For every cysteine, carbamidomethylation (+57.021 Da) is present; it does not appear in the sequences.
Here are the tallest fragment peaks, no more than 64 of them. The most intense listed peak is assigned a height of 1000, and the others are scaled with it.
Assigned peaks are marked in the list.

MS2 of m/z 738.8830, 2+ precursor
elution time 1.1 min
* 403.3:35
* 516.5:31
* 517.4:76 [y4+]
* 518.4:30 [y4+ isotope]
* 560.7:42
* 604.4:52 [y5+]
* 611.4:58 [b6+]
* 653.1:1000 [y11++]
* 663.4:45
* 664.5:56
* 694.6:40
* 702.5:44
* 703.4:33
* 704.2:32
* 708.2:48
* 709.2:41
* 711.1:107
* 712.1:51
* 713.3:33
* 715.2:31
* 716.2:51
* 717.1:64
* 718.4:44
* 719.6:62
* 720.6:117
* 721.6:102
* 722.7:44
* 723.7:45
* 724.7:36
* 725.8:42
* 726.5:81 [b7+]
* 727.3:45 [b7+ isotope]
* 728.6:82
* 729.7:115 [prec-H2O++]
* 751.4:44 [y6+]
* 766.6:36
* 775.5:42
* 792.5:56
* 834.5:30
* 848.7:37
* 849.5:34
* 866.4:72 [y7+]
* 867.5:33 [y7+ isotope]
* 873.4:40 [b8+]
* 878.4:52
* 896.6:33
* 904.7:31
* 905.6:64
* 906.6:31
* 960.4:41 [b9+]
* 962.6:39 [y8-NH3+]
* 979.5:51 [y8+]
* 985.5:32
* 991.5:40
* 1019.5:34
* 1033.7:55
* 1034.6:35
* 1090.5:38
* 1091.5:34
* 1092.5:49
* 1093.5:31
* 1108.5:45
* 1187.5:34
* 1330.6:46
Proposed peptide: ATPVELDFSQVE(+14.02)K [high, 90%]
Modified residues: methylation on E12
Formula: C66H105N15O23
Monoisotopic mass: 1475.7508 Da
Mass error: +0.5 ppm
Share of listed intensity explained: 44%
Measured neutral mass: 1475.751 Da
Residues the ladder does not order: A1-T2, P3-E5, Q10-K13

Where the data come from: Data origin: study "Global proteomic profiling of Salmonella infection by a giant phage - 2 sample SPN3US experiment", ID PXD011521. Peptides were generated by digestion with trypsin. Instrument used: LTQ Orbitrap Velos. Fragment m/z values are accurate only to about 0.5.